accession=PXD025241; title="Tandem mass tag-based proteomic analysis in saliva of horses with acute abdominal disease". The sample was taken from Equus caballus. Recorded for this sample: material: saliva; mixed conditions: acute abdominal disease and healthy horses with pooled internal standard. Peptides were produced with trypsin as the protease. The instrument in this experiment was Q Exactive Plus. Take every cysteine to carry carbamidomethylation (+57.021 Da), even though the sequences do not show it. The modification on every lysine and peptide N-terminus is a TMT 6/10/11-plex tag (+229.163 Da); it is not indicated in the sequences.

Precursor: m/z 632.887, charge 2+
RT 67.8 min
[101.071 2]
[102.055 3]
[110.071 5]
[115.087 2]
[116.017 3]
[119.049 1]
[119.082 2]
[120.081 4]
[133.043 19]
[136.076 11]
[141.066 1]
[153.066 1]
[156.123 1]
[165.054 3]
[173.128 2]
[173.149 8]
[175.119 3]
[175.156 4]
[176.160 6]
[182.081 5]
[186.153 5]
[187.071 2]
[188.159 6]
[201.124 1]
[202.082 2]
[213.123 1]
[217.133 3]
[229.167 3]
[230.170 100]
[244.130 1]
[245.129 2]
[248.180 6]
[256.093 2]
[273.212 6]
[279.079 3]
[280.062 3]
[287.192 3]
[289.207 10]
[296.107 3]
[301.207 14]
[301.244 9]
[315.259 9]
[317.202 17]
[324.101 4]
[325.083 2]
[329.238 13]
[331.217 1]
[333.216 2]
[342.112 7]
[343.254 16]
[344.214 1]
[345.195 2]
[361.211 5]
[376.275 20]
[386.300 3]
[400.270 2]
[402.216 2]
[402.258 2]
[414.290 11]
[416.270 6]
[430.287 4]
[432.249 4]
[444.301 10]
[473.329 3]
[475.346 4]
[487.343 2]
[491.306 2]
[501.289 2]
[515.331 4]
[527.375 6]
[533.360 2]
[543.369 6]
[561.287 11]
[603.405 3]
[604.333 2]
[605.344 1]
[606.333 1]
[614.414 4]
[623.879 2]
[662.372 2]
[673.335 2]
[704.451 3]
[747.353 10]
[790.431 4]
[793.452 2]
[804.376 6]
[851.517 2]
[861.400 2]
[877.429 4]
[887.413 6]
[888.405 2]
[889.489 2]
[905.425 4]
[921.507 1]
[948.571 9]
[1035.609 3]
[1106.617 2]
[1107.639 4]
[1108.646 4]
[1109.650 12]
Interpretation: SPFTQVK (confidence 99%)
Modifications: only the fixed ones | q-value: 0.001 | Source protein: Deoxyribonuclease-1 (DNASE1, Q4AEE3) | Order not fixed by the main ion series: none
Fragment annotation: 101.071: imm(Q); 120.081: imm(F); 230.170: cleaved tag; 289.207: a1; 317.202: b1; 344.214: y4-NH3++; 376.275: y1; 475.346: y2; 603.405: y3; 623.879: parent-H2O++; 662.372: b4; 704.451: y4; 790.431: b5; 851.517: y5; 889.489: b6; 948.571: y6